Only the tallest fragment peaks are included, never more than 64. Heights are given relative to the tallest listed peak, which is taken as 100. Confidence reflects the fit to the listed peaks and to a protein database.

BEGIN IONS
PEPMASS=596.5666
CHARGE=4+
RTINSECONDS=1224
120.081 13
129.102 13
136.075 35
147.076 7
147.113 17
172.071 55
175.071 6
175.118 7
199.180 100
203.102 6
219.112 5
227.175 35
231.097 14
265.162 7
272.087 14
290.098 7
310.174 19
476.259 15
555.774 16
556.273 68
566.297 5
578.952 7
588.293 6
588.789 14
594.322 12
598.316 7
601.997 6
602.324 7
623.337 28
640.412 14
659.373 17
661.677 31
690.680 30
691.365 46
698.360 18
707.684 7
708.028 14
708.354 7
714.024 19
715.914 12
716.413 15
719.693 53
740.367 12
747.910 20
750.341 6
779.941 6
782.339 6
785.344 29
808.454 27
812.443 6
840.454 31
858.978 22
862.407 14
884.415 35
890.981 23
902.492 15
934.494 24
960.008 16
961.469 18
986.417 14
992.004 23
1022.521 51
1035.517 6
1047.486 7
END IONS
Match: IISSDSTGQLHLLM(+15.99)VNETRPR 0.99
Modifications: oxidation on M14
Elemental formula: C100H171N31O34S
Monoisotopic mass: 2382.2325 Da
Error: +2.0 ppm
Matched intensity: 50%
Cleavages seen: 11 of 20
Taxon: Homo sapiens
Assignments: 175.118 (y1) | 199.180 (a2) | 227.175 (b2) | 265.162 (y4++) | 272.087 (int(SSD-H2O)) | 290.098 (int(SSD)) | 566.297 (y9++) | 594.322 (y15+++) | 623.337 (y16+++) | 659.373 (y11-CH4SO++) | 661.677 (y17+++) | 690.680 (y18+++) | 691.365 (y11++) | 715.914 (y12-CH4SO++) | 716.413 (y12-CH4SO++ M+1) | 719.693 (y19+++) | 747.910 (y12++) | 808.454 (y14-CH4SO++) | 840.454 (y14++) | 858.978 (y15-CH4SO++) | 890.981 (y15++) | 902.492 (y16-CH4SO++) | 934.494 (y16++) | 960.008 (y17-CH4SO++) | 992.004 (y17++) | 1035.517 (y18++)

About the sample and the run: The sample was obtained from Homo sapiens. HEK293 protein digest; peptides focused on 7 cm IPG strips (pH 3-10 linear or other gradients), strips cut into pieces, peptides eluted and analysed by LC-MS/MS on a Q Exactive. Protein cleavage by trypsin. The fragments were produced by HCD.